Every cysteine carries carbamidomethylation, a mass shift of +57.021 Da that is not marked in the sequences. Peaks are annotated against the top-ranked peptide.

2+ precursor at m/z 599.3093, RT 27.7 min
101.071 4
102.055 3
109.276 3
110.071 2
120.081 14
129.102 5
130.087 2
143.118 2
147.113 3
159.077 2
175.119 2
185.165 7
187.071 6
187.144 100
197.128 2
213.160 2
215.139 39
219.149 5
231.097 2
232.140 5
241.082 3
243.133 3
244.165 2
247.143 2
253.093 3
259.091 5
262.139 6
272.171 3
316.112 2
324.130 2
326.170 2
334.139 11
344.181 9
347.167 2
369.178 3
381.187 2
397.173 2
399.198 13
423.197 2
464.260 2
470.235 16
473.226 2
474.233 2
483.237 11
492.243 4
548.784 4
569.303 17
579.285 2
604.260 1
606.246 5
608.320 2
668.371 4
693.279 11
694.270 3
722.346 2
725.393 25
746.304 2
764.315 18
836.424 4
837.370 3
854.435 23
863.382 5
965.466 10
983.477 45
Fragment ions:
147.113	y1 +K
262.139	y2 +D
399.198	y3 +H
470.235	y4 +A
569.303	y5 +V
668.371	y6 +V
725.393	y7 +G
854.435	y8 +E
983.477	y9 +E
492.243	y9(2+)
548.784	y10(2+) +L
215.139	b2 +TL
344.181	b3 +E
473.226	b4 +E
129.102	y1-H2O
130.087	y1-NH3
381.187	y3-H2O
836.424	y8-H2O
965.466	y9-H2O
483.237	y9-H2O(2+)
197.128	b2-H2O
326.170	b3-H2O
187.144	a2
159.077	int(EG-CO)
187.071	int(EG)
231.097	int(EE-CO)
241.082	int(EE-H2O)
243.133	int(LE)
253.093	int(HD)
259.091	int(EE)
316.112	int(EEG)
324.130	int(AHD)
423.197	int(VAHD)
102.055	Imm-E
110.071	Imm-H
Sequence: TLEEGVVAHDK
P(correct): 99%
Other contenders: -
Calculated mass: 1196.6037 Da
Mass error: +0.3 ppm
Backbone bonds with an ion: 10 of 10
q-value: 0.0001
Neutral mass: 1196.604 Da

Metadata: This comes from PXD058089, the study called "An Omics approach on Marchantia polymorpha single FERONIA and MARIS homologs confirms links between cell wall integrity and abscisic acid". Taxon: Marchantia polymorpha. The sample: run type: fraction series; material: thallus with rhizoids; pooled conditions: Tak-1, Tak-2, Mpfer-1, Mpmri-1; extract: strong cation exchange fractionation; fraction: SCX fraction 5. Digestion of the proteins employed trypsin. Instrument: Q Exactive Plus, HCD.